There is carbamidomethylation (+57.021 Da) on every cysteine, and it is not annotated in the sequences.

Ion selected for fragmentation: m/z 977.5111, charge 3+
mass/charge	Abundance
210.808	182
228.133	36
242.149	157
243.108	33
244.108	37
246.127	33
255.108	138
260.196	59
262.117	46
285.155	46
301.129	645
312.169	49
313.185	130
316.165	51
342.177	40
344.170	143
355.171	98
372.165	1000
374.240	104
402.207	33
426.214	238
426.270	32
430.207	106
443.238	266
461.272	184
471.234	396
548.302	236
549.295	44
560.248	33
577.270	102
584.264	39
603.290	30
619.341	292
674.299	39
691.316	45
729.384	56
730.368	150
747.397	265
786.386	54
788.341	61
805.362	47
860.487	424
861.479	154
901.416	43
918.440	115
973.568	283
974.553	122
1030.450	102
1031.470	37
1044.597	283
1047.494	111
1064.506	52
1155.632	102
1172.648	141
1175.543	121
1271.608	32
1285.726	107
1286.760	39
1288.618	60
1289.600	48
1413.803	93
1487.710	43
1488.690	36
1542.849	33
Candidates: {"GGWAVPAFNFNNLEQLQAIIQASSNLK": "confident, 99%"}
Modifications: none; Formula: C133H204N36O39; Precursor error: +1.0 ppm; Share of listed intensity explained: 73%; Cleavages seen: 18 of 26
Labelled peaks:
| m/z | ion |
|---|---|
| 372.165 | b4 |
| 301.129 | b3 |
| 860.487 | y8 |
| 471.234 | b5 |
| 619.341 | y6 |
| 1044.597 | y10 |
| 973.568 | y9 |
| 443.238 | a5 |
| 747.397 | y7 |
| 548.302 | y5 |
| 461.272 | y4 |
| 242.149 | int QL |
| 730.368 | y7-NH3 |
| 344.170 | a4 |
| 1172.648 | y11 |
| 313.185 | int LQA |
| 1047.494 | b10 |
| 1285.726 | y12 |
| 430.207 | int PAFN |
| 374.240 | y3 |
| 1155.632 | y11-NH3 |
| 1413.803 | y13 |
| 260.196 | y2 |
| 729.384 | y7-H2O |
| 786.386 | b8 |
| 316.165 | int PAF |
| 262.117 | int FN |
| 691.316 | int PAFNFN |
| 342.177 | int NNL |
| 244.108 | int GW |
| 228.133 | int NL |
| 1542.849 | y14 |
| 426.270 | int LQAI |

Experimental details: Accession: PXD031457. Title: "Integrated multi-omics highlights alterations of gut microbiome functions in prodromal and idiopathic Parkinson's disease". Conditions of this sample: organism: human gut metagenome; material: feces. Digestion enzyme: trypsin. The mass spectrometer used for acquisition was Q Exactive HF.